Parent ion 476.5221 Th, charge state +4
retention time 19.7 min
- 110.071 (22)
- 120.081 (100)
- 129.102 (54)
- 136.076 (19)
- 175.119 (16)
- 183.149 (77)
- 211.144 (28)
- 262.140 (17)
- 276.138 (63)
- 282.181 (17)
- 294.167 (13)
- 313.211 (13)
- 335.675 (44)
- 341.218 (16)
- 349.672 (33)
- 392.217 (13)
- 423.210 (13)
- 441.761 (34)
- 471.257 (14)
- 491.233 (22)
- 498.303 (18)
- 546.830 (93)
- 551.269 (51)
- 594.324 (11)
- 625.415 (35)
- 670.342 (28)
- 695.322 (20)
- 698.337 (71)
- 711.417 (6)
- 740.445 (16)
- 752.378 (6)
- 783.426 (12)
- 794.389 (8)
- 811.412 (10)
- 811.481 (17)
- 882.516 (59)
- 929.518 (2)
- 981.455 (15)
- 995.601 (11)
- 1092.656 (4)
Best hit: RHEQFIPIAADKRPPK, 99%
Mods: none; Formula: C86H139N27O22; Precursor mass error: +0.3 ppm; Share of listed intensity explained: 80%; Cleavages seen: 11 of 15; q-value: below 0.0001; Protein match: Protein PRRC2C (PRRC2C, Q9Y520); Protein positions: 1393-1408; Species: Homo sapiens; Neutral mass: 1902.059 Da; Residues the ladder does not order: R1-H2, K12-R13, P14-K16
Fragment annotation:
- 110.071 (22) [H immonium]
- 120.081 (100) [F immonium]
- 129.102 (54) [y1-18]
- 136.076 (19) [unknown]
- 175.119 (16) [unknown]
- 183.149 (77) [int. IP-28]
- 211.144 (28) [int. IP]
- 262.140 (17) [unknown]
- 276.138 (63) [b4^2]
- 282.181 (17) [int. PIA]
- 294.167 (13) [b2]
- 313.211 (13) [y5^2]
- 335.675 (44) [unknown]
- 341.218 (16) [y3]
- 349.672 (33) [b5^2]
- 392.217 (13) [unknown]
- 423.210 (13) [b3]
- 441.761 (34) [y8^2]
- 471.257 (14) [unknown]
- 491.233 (22) [unknown]
- 498.303 (18) [y9^2]
- 546.830 (93) [y10^2]
- 551.269 (51) [b4]
- 594.324 (11) [unknown]
- 625.415 (35) [y5]
- 670.342 (28) [a5]
- 695.322 (20) [unknown]
- 698.337 (71) [b5]
- 711.417 (6) [unknown]
- 740.445 (16) [y6]
- 752.378 (6) [unknown]
- 783.426 (12) [unknown]
- 794.389 (8) [b6-17]
- 811.412 (10) [unknown]
- 811.481 (17) [y7]
- 882.516 (59) [y8]
- 929.518 (2) [unknown]
- 981.455 (15) [unknown]
- 995.601 (11) [y9]
- 1092.656 (4) [y10]

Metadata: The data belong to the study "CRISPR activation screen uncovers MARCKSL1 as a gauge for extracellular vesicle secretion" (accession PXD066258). The sample derives from Homo sapiens. The study asks how cells balance plasma membrane budding and late endosome fusion in extracellular vesicle release, following up a CRISPRa screen that identified MARCKSL1 as a regulator of CD63 surface display. These runs are gel bands from TurboID proximity biotinylation pull-downs used to find MARCKSL1 interaction partners in human cells. The protein sample was treated with trypsin for digestion. Spectra were acquired by HCD fragmentation.